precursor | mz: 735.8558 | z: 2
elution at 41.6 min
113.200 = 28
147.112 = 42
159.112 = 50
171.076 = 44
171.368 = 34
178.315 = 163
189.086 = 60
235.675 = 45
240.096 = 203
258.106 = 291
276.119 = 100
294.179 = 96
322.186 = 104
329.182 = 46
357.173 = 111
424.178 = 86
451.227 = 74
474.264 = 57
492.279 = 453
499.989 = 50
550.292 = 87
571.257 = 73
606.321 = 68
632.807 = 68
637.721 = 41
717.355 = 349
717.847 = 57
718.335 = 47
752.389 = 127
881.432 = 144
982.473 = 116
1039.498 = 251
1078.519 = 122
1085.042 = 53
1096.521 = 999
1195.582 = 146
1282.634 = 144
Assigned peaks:
m/z 171.076: b2-H2O
m/z 189.086: b2
m/z 258.106: b3-H2O
m/z 276.119: b3
m/z 322.186: y2
m/z 357.173: b4-H2O
m/z 451.227: y3
m/z 550.292: y4
m/z 632.807: y12-H2O^2
m/z 752.389: y6
m/z 881.432: y7
m/z 982.473: y8
m/z 1039.498: y9
m/z 1078.519: y10-H2O
m/z 1096.521: y10
m/z 1195.582: y11
m/z 1282.634: y12
ID: STSVGGTETTVEFR
Confidence: confident, 99%
Modified residues: none | Calculated monoisotopic mass: 1469.6998 Da | Precursor mass error: -1.9 ppm | Explained intensity: 59% | Bonds covered: 10 of 13 | Order not shown by the fragments: S1-T2, F13-R14

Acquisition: The study covers Yarrowia lipolytica and Rhodotorula toruloides. Sample conditions: strain: IFO0880; material: cells; method: label-free data-dependent acquisition, Orbitrap Fusion Lumos. Proteins were proteolysed with trypsin. Fragmentation method: HCD.